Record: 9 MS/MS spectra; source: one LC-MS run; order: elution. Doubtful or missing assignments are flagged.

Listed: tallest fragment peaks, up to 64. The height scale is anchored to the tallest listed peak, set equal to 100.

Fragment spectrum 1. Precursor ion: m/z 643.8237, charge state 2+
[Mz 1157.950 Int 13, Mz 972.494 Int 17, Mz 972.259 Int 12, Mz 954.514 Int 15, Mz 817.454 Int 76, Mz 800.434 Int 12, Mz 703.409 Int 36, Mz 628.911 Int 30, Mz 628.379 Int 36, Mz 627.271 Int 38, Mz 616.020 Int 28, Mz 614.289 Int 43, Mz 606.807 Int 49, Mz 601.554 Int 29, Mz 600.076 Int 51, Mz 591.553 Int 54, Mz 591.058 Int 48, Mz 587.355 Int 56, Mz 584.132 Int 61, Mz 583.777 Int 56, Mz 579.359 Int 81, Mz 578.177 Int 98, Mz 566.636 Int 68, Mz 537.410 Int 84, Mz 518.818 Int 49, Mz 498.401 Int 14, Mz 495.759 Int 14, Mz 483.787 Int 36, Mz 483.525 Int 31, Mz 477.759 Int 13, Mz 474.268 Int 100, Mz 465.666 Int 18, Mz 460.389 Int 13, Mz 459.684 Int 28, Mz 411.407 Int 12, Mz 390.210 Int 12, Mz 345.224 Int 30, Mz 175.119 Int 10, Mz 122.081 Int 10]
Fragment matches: {"175.119": "y1+", "390.210": "y3+", "477.759": "y8++", "703.409": "y6+", "800.434": "y7-NH3+", "817.454": "y7+", "954.514": "y8+"}
Candidates:
1) SSASHNSIISQR	90%
Bonds covered: 5 of 11
Taxon: Spironucleus salmonicida

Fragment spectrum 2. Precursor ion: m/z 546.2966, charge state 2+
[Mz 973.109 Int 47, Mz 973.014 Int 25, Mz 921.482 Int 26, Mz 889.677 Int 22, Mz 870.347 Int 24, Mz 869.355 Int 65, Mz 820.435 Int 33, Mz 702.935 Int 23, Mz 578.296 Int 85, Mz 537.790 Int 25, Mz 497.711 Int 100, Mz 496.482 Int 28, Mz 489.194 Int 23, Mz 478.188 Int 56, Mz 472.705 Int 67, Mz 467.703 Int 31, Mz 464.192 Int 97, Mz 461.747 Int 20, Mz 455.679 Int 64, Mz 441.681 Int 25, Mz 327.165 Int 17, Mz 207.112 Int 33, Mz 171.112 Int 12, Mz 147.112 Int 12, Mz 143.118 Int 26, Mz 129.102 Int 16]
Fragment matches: {"129.102": "y1-H2O+", "143.118": "a2+", "147.112": "y1+", "171.112": "b2+", "537.790": "parent-NH3++", "578.296": "y6+", "820.435": "y8+", "921.482": "y9+"}
Candidates:
1) GLTNKGVGSMK	90%
Bonds covered: 4 of 10
Taxon: Spironucleus salmonicida

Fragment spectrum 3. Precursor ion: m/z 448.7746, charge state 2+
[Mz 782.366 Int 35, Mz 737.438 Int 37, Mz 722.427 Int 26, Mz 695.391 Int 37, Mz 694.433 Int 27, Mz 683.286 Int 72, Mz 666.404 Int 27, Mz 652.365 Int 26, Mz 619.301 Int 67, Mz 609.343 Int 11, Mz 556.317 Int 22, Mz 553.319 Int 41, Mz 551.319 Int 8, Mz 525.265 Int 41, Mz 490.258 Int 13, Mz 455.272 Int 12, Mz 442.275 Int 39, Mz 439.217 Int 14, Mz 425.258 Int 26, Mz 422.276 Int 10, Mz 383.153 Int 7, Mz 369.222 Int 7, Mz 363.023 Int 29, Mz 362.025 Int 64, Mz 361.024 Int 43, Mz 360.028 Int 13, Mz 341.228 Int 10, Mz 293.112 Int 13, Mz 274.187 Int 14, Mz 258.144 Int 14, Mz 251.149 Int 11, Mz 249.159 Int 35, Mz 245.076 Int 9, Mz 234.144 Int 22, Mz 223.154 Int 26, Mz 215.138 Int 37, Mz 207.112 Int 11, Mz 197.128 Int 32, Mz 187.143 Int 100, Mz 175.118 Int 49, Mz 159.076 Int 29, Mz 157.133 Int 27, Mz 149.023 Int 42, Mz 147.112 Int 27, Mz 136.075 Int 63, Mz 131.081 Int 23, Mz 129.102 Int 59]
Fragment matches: {"157.133": "a2+", "175.118": "y1+", "341.228": "b3+", "442.275": "y4+", "455.272": "b4+", "556.317": "y5+", "609.343": "b6+", "694.433": "a7+", "695.391": "y6-NH3+", "722.427": "b7+"}
Candidates:
1) ALRNPGLR	95%
Bonds covered: 4 of 7

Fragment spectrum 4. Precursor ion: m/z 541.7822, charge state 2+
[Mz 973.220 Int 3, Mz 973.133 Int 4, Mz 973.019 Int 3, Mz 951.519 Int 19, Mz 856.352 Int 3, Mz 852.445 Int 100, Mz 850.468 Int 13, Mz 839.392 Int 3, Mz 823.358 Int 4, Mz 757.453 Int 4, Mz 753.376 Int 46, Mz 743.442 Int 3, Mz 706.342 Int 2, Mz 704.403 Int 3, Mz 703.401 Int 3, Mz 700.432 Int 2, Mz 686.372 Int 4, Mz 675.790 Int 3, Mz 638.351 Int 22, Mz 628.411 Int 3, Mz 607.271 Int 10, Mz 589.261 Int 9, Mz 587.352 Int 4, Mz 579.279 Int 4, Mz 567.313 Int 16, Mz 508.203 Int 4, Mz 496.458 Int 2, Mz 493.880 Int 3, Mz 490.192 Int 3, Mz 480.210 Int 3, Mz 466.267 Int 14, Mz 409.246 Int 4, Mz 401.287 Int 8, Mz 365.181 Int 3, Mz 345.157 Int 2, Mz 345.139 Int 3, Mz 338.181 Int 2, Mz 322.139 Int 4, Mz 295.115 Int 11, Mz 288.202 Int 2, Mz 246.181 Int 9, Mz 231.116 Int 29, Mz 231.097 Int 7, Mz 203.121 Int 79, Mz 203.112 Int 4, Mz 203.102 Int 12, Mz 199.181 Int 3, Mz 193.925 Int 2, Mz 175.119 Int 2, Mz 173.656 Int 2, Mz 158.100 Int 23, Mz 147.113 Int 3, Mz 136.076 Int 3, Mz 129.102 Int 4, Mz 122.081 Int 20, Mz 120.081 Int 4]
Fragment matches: {"129.102": "y1-H2O+", "136.076": "imm Y", "147.113": "y1+", "203.121": "a2+", "231.116": "b2+", "246.181": "y2+", "322.139": "int(TGY)", "345.139": "int(DATG)", "409.246": "y3+", "466.267": "y4+", "567.313": "y5+", "638.351": "y6+", "753.376": "y7+", "852.445": "y8+", "951.519": "y9+"}
Candidates:
1) MVVDATGYVK	99%
Bonds covered: 9 of 9
Looks chimeric with: SIHPDDSAVILQAQK, 3+, precursor 541.29. Ions: b3+ 338.181, y5+ 587.352, y6+ 700.432, b8+ 823.358

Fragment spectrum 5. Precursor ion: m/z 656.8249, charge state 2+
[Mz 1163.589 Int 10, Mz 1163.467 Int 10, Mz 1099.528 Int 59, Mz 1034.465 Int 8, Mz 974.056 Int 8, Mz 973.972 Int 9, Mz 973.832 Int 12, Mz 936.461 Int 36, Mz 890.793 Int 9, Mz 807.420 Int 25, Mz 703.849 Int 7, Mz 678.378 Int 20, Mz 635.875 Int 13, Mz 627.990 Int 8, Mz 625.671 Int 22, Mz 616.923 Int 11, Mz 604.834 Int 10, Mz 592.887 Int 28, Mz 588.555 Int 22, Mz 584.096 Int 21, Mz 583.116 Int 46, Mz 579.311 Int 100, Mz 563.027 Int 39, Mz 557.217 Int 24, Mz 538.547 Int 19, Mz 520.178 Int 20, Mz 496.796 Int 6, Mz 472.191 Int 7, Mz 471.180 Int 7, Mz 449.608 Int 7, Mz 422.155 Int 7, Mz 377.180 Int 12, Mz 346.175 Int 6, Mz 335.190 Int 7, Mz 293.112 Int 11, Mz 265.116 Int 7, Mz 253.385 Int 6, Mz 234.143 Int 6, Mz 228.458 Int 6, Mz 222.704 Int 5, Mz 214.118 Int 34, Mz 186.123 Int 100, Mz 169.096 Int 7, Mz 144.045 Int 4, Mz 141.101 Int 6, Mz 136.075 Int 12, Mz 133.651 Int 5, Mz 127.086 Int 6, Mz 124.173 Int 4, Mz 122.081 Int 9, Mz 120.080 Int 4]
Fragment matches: {"120.080": "imm F", "136.075": "imm Y", "186.123": "a2+", "214.118": "b2+", "234.143": "y2+", "265.116": "int(YE-CO)", "293.112": "int(YE)", "335.190": "y3+", "346.175": "int(PFT)", "377.180": "b3+", "422.155": "int(YEE)", "579.311": "y5+", "678.378": "y6+", "807.420": "y7+", "936.461": "y8+", "1099.528": "y9+"}
Candidates:
1) NVYEEVPFTSK	99%
Bonds covered: 7 of 10

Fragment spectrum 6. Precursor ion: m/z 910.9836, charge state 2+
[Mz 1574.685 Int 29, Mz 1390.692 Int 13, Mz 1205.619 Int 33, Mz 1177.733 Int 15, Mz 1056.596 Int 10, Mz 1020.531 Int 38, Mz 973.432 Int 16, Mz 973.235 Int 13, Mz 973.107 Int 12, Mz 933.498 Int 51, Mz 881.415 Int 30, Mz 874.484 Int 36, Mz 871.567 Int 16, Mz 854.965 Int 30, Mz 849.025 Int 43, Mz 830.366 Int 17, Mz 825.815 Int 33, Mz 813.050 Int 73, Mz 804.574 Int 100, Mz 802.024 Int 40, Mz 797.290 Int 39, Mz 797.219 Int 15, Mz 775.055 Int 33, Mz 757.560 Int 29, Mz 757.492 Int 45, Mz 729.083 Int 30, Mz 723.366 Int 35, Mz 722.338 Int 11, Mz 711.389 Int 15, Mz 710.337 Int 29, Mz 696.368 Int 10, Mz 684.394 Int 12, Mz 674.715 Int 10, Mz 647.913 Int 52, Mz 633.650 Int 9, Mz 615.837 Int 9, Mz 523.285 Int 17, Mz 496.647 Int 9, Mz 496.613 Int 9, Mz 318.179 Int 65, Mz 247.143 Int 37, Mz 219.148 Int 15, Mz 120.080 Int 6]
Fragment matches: {"120.080": "imm F", "219.148": "a2+", "247.143": "b2+", "318.179": "b3+", "523.285": "y4+", "723.366": "y6+", "933.498": "y8+", "1020.531": "y9+", "1205.619": "y11+", "1390.692": "y13+"}
Candidates:
1) FVALGQGQSPIAENYVK	99%
Bonds covered: 8 of 16

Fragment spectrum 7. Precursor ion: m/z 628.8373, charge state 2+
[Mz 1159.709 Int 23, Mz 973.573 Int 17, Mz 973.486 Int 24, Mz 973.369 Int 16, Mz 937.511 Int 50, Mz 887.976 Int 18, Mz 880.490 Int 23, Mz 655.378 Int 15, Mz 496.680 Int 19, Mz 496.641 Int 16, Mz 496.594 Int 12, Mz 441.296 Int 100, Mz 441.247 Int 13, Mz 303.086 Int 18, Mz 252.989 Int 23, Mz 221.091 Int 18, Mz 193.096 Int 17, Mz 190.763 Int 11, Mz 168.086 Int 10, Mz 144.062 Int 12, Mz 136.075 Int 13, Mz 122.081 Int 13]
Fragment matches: {"136.075": "imm Y", "193.096": "a2+", "221.091": "b2+", "655.378": "y5+", "880.490": "y7+", "937.511": "y8+"}
Candidates:
1) GYVGPQFLFTK	90%
Bonds covered: 4 of 10
Taxon: Spironucleus salmonicida

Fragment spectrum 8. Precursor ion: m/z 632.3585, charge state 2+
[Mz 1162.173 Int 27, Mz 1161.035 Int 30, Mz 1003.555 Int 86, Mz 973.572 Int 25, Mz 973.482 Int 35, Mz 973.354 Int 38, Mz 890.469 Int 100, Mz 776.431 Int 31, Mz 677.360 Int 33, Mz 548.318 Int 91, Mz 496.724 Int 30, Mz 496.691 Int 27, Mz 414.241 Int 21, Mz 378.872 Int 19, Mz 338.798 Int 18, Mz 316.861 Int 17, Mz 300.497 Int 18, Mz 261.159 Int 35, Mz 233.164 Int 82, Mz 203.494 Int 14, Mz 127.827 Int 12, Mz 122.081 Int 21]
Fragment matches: {"233.164": "a2+", "261.159": "b2+", "548.318": "y4+", "677.360": "y5+", "776.431": "y6+", "890.469": "y7+", "1003.555": "y8+"}
Candidates:
1) IFINVEPYIR	99%
Bonds covered: 5 of 9
Taxon: Spironucleus salmonicida

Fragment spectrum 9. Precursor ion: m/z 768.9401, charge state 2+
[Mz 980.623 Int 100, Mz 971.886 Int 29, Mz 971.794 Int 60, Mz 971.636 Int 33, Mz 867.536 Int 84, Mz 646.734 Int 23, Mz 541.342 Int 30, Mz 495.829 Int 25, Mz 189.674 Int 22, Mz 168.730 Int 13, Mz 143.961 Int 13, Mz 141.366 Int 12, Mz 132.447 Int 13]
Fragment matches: {"541.342": "y5+", "867.536": "y9+", "980.623": "y10+"}
Candidates:
1) LDDNVIAAAIGPLVR	60%

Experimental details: Derived from Spironucleus salmonicida. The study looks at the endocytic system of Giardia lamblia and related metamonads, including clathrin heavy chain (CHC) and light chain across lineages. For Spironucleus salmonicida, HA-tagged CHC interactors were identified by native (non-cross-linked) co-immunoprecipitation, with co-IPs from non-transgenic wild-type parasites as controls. Sample conditions: extract: native anti-HA co-immunoprecipitation eluate. The proteins were cleaved with trypsin. Instrument | Orbitrap Fusion Lumos.